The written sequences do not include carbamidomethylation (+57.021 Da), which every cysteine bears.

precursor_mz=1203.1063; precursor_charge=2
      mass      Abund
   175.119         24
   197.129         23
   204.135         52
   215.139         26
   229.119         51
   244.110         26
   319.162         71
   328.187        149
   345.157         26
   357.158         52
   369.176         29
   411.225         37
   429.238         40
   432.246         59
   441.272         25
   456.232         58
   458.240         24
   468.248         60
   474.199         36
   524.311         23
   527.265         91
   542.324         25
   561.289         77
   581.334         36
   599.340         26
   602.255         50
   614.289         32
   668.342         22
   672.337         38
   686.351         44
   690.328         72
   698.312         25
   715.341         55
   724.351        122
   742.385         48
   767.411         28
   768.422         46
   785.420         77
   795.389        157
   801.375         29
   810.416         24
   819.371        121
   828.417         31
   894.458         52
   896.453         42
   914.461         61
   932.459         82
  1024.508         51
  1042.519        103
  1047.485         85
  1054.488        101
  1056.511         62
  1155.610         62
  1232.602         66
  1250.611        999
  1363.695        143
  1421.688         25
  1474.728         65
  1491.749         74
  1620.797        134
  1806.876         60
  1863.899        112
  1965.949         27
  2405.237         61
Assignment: LDVLTGWEQIPVCVAYEIDGK (secure, 99%)
Elemental formula: C109H169N25O34S | Theoretical neutral mass: 2404.1984 Da | Error: -0.2 ppm | Bonds covered: 17 of 20 | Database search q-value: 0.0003 | Protein: Adenylosuccinate synthetase (purA2, A0ABY3Z3R6) | Order not fixed by the main ion series: L1-D2, P11-V12, G20-K21
Labelled peaks:
- PV internal, 197.13
- y2+, 204.14
- LT internal, 215.14
- b2+, 229.12
- GW internal, 244.11
- y3+, 319.16
- b3+, 328.19
- TGW internal, 345.16
- PVC internal, 357.16
- DVLT internal, 429.24
- y4+, 432.25
- b4+, 441.27
- PVCV internal, 456.23
- LTGW internal, 458.24
- EQIP internal, 468.25
- TGWE internal, 474.20
- b5-H2O+, 524.31
- PVCVA internal, 527.27
- b5+, 542.32
- y5+, 561.29
- b6-H2O+, 581.33
- b6+, 599.34
- PVCVAY internal, 690.33
- y6+, 724.35
- b7-H2O+, 767.41
- b7+, 785.42
- y7+, 795.39
- y8+, 894.46
- b8-H2O+, 896.45
- b8+, 914.46
- y16++, 932.46
- b9-H2O+, 1024.51
- b9+, 1042.52
- y9+, 1054.49
- b10+, 1155.61
- y11-H2O+, 1232.60
- y11+, 1250.61
- y12+, 1363.70
- y13-NH3+, 1474.73
- y13+, 1491.75
- y14+, 1620.80
- y15+, 1806.88
- y16+, 1863.90

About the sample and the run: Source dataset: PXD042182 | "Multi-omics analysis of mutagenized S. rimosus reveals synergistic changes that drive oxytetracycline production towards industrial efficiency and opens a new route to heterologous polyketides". The biological source of the sample is Streptomyces rimosus subsp. rimosus. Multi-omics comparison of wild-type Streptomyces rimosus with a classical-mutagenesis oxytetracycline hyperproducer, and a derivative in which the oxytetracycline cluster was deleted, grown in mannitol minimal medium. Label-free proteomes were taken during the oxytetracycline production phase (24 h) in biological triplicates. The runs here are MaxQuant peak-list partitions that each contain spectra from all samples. Sample conditions: material: cells. For digestion, trypsin was used. The data come from Q Exactive HF. Fragment m/z values are singly charged equivalents where a charge could be assigned, and as recorded otherwise.